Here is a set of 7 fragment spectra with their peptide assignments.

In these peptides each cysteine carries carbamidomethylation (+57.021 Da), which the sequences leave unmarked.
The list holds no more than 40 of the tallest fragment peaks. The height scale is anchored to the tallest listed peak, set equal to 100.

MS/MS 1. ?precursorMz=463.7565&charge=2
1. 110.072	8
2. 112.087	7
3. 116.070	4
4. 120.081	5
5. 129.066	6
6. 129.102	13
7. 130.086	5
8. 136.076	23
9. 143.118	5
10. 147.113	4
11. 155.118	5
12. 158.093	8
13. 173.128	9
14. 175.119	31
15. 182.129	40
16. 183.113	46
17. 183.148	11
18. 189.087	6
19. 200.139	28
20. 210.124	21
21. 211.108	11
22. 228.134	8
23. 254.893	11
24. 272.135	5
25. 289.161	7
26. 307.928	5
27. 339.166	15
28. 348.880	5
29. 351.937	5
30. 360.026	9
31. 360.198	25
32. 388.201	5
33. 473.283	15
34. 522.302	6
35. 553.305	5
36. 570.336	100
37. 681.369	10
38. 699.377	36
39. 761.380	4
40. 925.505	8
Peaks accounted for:
570.34,y5
699.38,y6
175.12,y1
200.14,a2
360.20,y3
210.12,b2-H2O
473.28,y4
339.17,b3-H2O
211.11,b2-NH3
681.37,y6-H2O
158.09,y1-NH3
228.13,b2
289.16,y2
112.09,R-NH3 immonium
272.14,y2-NH3
553.31,y5-NH3
Peptide matches:
- QVEPLANR (firm)
Molecular formula: C39H67N13O13
Share of listed intensity explained: 57%
Bonds covered: 6 of 7
Order taken from the database: Q1-V2

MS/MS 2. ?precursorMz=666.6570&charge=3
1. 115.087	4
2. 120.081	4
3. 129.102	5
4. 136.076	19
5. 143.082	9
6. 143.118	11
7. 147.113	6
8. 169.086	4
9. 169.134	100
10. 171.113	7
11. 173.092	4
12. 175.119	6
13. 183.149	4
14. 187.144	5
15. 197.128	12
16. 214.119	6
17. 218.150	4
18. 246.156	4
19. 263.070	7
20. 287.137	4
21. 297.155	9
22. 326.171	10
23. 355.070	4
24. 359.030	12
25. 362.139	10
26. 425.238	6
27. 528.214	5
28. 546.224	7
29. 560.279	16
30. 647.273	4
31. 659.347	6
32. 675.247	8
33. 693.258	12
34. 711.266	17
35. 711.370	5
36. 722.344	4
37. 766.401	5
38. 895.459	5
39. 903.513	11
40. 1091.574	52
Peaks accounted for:
1091.57,y10
136.08,Y immonium
711.27,b6
693.26,b6-H2O
362.14,b3
326.17,internal-PVE
263.07,b2
546.22,b5-H2O
425.24,internal-VPVE
147.11,y1
895.46,y8
129.10,y1-H2O
647.27,b6-CH4SO
218.15,y2
287.14,internal-TNA
Peptide matches:
- M(ox)DVTTM(ox)PVPVEVTNAYAK (good)
Molecular formula: C86H140N20O30S2
Share of listed intensity explained: 39%
Bonds covered: 7 of 17
Source protein: Band 7 protein (SEA0026, Q54705)
Residues: 99-116
Order taken from the database: M1-D2, T4-M6, P7-V8, P9-V10, E11-Y16

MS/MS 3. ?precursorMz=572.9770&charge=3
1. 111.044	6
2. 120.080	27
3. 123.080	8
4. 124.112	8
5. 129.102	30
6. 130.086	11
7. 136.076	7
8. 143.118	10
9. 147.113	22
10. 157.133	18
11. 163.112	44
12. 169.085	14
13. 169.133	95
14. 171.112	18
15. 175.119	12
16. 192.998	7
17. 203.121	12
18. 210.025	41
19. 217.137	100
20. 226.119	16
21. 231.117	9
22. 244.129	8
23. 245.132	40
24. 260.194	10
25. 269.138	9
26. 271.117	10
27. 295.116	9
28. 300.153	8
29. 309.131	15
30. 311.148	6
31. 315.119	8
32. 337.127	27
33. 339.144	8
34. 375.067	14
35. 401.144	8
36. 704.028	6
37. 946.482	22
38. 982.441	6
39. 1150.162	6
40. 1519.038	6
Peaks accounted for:
217.14,a2
245.13,b2
129.10,y1-H2O
946.48,y9
147.11,y1
130.09,y1-NH3
260.19,y2
Peptide matches:
- IMVAIDKSEAAQEALK (good)
Molecular formula: C74H129N19O25S
Share of listed intensity explained: 32%
Bonds covered: 4 of 15
Order taken from the database: I1-M2, V3-K7, S8-A14

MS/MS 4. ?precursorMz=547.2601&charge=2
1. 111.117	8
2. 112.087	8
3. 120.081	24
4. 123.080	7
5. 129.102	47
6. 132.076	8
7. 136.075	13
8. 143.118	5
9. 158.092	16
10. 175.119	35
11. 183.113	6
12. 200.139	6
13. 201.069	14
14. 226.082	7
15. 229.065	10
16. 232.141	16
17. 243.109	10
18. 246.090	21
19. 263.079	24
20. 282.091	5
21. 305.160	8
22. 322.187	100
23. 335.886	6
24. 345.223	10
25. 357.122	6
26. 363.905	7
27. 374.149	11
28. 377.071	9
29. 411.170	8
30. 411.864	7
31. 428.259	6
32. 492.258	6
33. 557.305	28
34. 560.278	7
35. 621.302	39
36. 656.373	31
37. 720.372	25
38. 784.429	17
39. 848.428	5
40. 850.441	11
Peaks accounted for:
621.30,y5
175.12,y1
656.37,y6-CH4SO
557.31,y5-CH4SO
720.37,y6
246.09,b2
784.43,y7-CH4SO
232.14,y2
158.09,y1-NH3
374.15,b3
345.22,y3
229.07,b2-NH3
112.09,R-NH3 immonium
492.26,y4
428.26,y4-CH4SO
357.12,b3-NH3
848.43,y7
Peptide matches:
- MNQVEM(ox)LGR (firm)
Molecular formula: C43H76N14O15S2
Share of listed intensity explained: 45%
Bonds covered: 7 of 8
Source protein: D-fructose 1,6-bisphosphatase class 2/sedoheptulose 1,7-bisphosphatase (Synpcc7942_0505, Q31QY2)
Residues: 44-52
Order taken from the database: M1-N2

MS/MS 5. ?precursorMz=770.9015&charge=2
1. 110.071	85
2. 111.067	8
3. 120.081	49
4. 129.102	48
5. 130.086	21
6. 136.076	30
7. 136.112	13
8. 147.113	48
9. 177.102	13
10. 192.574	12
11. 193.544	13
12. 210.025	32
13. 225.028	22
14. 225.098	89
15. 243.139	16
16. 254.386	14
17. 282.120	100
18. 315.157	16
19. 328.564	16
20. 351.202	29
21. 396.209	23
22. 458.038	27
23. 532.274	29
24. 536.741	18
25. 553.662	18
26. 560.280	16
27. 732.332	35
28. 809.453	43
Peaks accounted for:
282.12,b3
225.10,b2
110.07,H immonium
120.08,F immonium
129.10,y1-H2O
147.11,y1
809.45,y7
351.20,y3
130.09,y1-NH3
Peptide matches:
- SHGIHAEPITFGFK (good)
Molecular formula: C72H105N19O19
Share of listed intensity explained: 58%
Bonds covered: 5 of 13
Order taken from the database: S1-H2, I4-E7, P8-F11, G12-F13

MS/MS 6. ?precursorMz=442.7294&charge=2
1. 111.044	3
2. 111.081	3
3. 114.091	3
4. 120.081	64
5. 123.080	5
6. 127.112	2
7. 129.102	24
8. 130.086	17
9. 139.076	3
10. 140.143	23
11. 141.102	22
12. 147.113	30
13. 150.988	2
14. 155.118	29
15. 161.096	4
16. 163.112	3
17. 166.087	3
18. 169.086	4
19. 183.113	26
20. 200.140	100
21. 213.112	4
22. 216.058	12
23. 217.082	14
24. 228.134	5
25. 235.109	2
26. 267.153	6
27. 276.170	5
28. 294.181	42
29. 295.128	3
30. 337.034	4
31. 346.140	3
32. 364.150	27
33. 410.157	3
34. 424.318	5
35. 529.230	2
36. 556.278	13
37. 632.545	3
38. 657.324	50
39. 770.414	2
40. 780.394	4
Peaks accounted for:
200.14,a2
120.08,F immonium
657.32,y5
294.18,y2
147.11,y1
364.15,internal-TDF
129.10,y1-H2O
130.09,y1-NH3
217.08,internal-TD
556.28,y4
276.17,y2-H2O
228.13,b2
346.14,internal-TDF-H2O
770.41,y6
Peptide matches:
- NITDFFK (firm)
Molecular formula: C42H61N9O12
Share of listed intensity explained: 69%
Bonds covered: 5 of 6
Source protein: Allophycocyanin alpha-B chain (syc1273_d, P11390)
Residues: 25-31
Order taken from the database: D4-F5

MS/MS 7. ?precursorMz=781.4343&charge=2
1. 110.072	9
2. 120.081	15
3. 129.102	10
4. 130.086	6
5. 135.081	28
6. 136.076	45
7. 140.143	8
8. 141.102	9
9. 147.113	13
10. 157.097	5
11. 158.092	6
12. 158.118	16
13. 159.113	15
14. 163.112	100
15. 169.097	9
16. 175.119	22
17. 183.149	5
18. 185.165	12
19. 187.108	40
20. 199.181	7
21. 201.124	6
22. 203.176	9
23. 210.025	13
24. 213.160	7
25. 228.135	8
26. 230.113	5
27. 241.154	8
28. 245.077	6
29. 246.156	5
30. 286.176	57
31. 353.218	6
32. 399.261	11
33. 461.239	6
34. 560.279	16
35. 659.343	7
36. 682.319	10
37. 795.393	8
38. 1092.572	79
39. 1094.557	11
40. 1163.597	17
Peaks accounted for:
1092.57,y10
286.18,b3
187.11,b2
175.12,y1
1163.60,y11
120.08,F immonium
159.11,a2
185.17,internal-VI-CO
399.26,b4
682.32,y6
169.10,b2-H2O
795.39,y7
213.16,internal-VI
158.09,y1-NH3
201.12,internal-SI
Peptide matches:
- SVVIAPSILSADFSR (firm)
Molecular formula: C70H116N18O22
Share of listed intensity explained: 46%
Bonds covered: 7 of 14
Source protein: Ribulose-phosphate 3-epimerase (rpe, Q31QN3)
Residues: 25-39
Order taken from the database: S1-V2, P6-I8, S10-S14

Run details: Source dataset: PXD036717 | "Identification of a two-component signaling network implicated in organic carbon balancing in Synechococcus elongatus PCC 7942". The analysed material came from Synechococcus elongatus PCC 7942 = FACHB-805. The study looks for two-component signaling proteins in Synechococcus elongatus PCC 7942 that may sense sugar or energy status, using a strain engineered to export sucrose (CscB-SPS). Proximity labeling with APEX2 fused to RpaA, CikB, ManS or NblS mapped the protein interactors of each factor against the parent strain without the fusion. The runs here are combined search outputs for each bait-versus-control comparison. The proteins underwent trypsin digestion. The measurements were made on Q Exactive. Processing: isotope clusters collapsed and converted to charge 1; other peaks left as measured.